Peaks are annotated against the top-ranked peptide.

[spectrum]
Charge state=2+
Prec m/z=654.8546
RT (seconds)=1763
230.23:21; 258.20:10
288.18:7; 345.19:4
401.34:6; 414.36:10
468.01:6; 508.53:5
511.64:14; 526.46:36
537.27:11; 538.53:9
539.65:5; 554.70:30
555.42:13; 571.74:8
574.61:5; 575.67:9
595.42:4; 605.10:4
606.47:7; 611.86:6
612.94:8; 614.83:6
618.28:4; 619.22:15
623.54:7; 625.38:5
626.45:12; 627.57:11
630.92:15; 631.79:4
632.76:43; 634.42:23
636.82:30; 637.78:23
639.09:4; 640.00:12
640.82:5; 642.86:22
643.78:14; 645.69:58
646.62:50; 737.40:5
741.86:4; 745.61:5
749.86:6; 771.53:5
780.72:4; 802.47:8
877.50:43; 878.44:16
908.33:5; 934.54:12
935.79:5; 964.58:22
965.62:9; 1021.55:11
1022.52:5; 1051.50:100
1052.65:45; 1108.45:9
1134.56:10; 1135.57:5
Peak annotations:
| m/z | ion |
|---|---|
| 288.18 | y_2 |
| 401.34 | y_3 |
| 538.53 | y_4 |
| 877.50 | y_7 |
| 964.58 | y_8 |
| 1051.50 | y_9 |
| 526.46 | y_9^2 |
| 258.20 | b_2 |
| 345.19 | b_3 |
| 771.53 | b_7 |
| 908.33 | b_8 |
| 1021.55 | b_9 |
| 1134.56 | b_10 |
| 414.36 | b_4-H2O |
| 625.38 | b_6-H2O |
| 626.45 | b_6-NH3 |
| 230.23 | a_2 |
| 645.69 | prec-H2O^2 |
| 878.44 | y_7 13C |
| 965.62 | y_8 13C |
| 1022.52 | b_9 13C |
| 1052.65 | y_9 13C |
| 1135.57 | b_10 13C |
Possible identities:
1) [Carbamidomethyl]-TVSSPNQHLLR (80%)

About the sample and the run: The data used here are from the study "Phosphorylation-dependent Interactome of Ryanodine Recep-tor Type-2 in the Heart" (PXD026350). Species: Mus musculus. Conditions of this sample: material: heart ventricle lysate; treatment: anti-RyR2 antibody. Digestion protease: trypsin. The peptide ions were fragmented by CID; the mass spectrometer was LTQ Orbitrap Discovery. Fragment m/z values are accurate only to about 0.5.